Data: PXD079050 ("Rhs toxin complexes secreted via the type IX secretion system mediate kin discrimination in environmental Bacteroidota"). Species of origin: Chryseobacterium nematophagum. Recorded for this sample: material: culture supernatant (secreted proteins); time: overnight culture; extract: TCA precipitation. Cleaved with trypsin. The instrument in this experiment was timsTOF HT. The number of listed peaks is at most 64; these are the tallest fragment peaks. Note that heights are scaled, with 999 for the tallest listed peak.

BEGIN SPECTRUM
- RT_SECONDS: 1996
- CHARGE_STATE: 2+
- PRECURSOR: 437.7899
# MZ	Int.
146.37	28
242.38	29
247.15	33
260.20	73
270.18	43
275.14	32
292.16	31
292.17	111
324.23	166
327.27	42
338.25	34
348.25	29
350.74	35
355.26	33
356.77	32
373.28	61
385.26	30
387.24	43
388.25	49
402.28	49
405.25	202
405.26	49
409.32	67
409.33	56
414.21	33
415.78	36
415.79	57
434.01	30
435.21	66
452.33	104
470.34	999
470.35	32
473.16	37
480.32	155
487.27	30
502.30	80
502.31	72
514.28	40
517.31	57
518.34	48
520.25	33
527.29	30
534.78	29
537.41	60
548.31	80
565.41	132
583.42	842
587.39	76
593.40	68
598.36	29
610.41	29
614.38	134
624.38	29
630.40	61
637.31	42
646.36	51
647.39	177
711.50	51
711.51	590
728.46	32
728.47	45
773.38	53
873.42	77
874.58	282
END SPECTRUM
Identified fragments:
y2 +IK 260.20
y3 +L 373.28
y4 +P 470.34
y5 +I 583.42
y6 +K 711.51
b2 +YK 292.17
b3 +I 405.25
b4 +P 502.30
b6 +LI 728.47
y4-H2O 452.33
b2-NH3 275.14
b3-H2O 387.24
b5-NH3 598.36
prec 874.58
Peptide: YKIPLIK (99%)
Mods: none; Chemical formula: C44H75N9O9; Error: -4.0 ppm; Explained intensity: 56%; Backbone bonds with an ion: 6 of 6; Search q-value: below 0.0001; Stretches of unproven order: none